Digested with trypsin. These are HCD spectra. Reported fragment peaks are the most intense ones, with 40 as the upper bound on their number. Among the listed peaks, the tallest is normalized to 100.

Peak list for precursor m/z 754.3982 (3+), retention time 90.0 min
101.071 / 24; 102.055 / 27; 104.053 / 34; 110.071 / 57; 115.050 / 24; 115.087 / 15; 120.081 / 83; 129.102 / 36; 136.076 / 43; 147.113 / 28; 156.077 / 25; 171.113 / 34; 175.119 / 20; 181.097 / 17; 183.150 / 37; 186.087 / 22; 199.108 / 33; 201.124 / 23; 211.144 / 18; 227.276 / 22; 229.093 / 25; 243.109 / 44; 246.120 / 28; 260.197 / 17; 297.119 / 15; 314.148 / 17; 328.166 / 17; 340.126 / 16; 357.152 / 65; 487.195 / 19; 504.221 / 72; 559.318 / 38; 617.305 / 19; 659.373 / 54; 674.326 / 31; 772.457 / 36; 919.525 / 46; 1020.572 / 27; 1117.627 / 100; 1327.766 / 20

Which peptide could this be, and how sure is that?
(+43.01)-ANQFLGMEPLPTFIANDVIK
Chance of being right: 0.85
Competing matches: something else, 0.15

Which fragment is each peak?
Imm-Q	101.071
Imm-E	102.055
Imm-M	104.053
b(1)	115.050
Imm-F	120.081
y(1)-18	129.102
y(1)	147.113
int. LG	171.113
int. PT-18	181.097
int. PL-28	183.150
int. AN	186.087
int. PT	199.108
int. PL	211.144
b(2)	229.093
int. NQ	243.109
y(2)	260.197
b(3)-17	340.126
b(3)	357.152
b(4)-17	487.195
b(4)	504.221
y(10)^2+	559.318
b(5)	617.305
y(6)	659.373
b(6)	674.326
y(7)	772.457
y(8)	919.525
y(9)	1020.572
y(10)	1117.627
y(12)	1327.766